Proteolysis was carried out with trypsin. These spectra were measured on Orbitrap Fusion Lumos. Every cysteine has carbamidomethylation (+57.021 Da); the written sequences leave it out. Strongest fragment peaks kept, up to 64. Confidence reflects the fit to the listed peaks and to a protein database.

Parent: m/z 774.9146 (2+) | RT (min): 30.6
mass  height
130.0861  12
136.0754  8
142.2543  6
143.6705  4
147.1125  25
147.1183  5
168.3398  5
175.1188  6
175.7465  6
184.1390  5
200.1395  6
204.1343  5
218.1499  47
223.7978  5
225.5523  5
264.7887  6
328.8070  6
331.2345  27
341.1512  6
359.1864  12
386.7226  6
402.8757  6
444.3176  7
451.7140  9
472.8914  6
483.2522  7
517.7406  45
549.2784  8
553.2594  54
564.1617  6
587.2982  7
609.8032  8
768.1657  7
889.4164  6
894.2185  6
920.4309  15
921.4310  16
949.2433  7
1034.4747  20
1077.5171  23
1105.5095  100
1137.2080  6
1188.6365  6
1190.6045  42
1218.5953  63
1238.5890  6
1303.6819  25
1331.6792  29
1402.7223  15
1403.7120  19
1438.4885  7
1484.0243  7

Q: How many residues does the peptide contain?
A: The peptide is 14 residues long.

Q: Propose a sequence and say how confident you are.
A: AMRPSETFNAIIAK, probability 99%

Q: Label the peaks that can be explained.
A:
* 147.1125 = y1
* 218.1499 = y2
* 331.2345 = y3
* 444.3176 = y4
* 359.1864 = b3
* 920.4309 = b8
* 1034.4747 = b9
* 517.7406 = b9^2
* 1105.5095 = b10
* 553.2594 = b10^2
* 1218.5953 = b11
* 609.8032 = b11^2
* 1331.6792 = b12
* 1402.7223 = b13
* 130.0861 = y1-NH3
* 200.1395 = y2-H2O
* 451.7140 = b8-H2O^2
* 1077.5171 = a10
* 1190.6045 = a11
* 1303.6819 = a12
* 921.4310 = b8 M+1

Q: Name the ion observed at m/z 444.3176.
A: m/z 444.3176 is due to y4, that is, the last 4 residues (IIAK), charge 1+.